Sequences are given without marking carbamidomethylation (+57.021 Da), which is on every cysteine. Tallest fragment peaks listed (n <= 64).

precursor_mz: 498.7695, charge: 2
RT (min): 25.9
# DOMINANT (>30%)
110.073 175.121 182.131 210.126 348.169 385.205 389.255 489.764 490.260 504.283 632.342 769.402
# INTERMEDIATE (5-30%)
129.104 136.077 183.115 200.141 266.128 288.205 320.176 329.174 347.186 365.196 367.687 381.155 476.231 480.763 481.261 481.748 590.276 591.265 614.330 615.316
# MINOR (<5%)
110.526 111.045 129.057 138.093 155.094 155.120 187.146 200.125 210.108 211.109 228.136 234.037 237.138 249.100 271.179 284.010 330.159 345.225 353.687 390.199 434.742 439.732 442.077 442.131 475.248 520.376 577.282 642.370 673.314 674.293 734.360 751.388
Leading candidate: QVHQDTLR (0.99)
Modifications: none | Molecular formula: C41H69N15O14 | Theoretical neutral mass: 995.5148 Da | Precursor error: +9.6 ppm | Intensity explained: 74% | Bond coverage: 7 of 7
Annotation: y1 175.121, y2 288.205, y3 389.255, y4 504.283, y5 632.342, y6 769.402, y6++ 385.205, y7++ 434.742, b2 228.136, b3 365.196, y2-NH3 271.179, y5-H2O 614.330, y5-NH3 615.316, y6-H2O 751.388, b2-H2O 210.126, b2-NH3 211.109, b3-H2O 347.186, b3-NH3 348.169, b4-H2O 475.248, b4-NH3 476.231, b5-H2O 590.276, a2 200.141, parent-H2O++ 489.764, parent-NH3++ 490.260, internal VH 237.138, internal HQ 266.128, internal HQD 381.155, imm. H 110.073

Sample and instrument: Sample origin: Homo sapiens. Frag. method: HCD.